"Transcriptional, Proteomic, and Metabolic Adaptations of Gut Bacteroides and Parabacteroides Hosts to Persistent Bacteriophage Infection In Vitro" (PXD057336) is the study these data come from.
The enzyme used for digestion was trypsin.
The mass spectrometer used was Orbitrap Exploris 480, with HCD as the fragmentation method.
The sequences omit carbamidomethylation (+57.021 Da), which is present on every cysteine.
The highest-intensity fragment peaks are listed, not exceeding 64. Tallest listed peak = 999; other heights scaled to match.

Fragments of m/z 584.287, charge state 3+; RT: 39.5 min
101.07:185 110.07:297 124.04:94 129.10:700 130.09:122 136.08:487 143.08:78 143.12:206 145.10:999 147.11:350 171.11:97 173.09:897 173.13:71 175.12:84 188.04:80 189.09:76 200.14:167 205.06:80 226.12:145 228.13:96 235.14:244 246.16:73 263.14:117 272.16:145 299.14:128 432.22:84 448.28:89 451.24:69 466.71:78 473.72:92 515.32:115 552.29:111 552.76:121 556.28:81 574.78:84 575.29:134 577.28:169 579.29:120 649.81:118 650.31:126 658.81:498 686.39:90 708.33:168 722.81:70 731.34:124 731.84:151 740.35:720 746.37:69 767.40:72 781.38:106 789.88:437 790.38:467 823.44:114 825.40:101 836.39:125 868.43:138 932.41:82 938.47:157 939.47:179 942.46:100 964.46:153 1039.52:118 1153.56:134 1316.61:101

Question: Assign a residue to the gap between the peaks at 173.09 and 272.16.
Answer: Peak-to-peak difference 99.07; matches valine (V), residue mass 99.07.

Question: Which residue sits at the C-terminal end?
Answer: K, lysine.

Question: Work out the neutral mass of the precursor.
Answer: Using (m/z − 1.00728) × 3, the mass is 1749.839 Da.

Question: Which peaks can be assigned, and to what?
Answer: 110.07 = imm. H, 129.10 = y(1)-H2O, 130.09 = y(1)-NH3, 136.08 = imm. Y, 143.12 = int. AV-CO, 145.10 = a(2), 147.11 = y(1), 171.11 = int. AV, 173.09 = b(2), 189.09 = int. TS, 235.14 = int. VY-CO, 263.14 = int. VY, 272.16 = b(3), 448.28 = y(4), 577.28 = y(10)^2, 649.81 = y(11)-H2O^2, 650.31 = y(11)-NH3^2, 658.81 = y(11)^2, 686.39 = y(6), 731.34 = y(12)-H2O^2, 731.84 = y(12)-NH3^2, 740.35 = y(12)^2, 781.38 = y(13)-NH3^2, 789.88 = y(13)^2, 790.38 = y(13)^2 iso1, 823.44 = y(7), 825.40 = y(14)^2, 938.47 = y(8), 939.47 = y(8) iso1, 1039.52 = y(9), 1153.56 = y(10), 1316.61 = y(11)

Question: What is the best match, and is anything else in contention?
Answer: TAVYYNTDHTHTSLK (very high)

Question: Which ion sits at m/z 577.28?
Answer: Assignment for m/z 577.28: y(10)^2, i.e. the last 10 residues (NTDHTHTSLK), charge 2+.

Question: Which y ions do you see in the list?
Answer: y1, y4, y6, y7, y8, y9, y10, y11, y12, y13 and y14.

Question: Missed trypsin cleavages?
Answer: No, none.

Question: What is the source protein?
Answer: Putative rhamnogalacturonan acetylesterase YesY (yesY, A0A6N2R1T7, Bacteroides intestinalis), residues 506 to 520 (other genes whose proteins hold it: 4).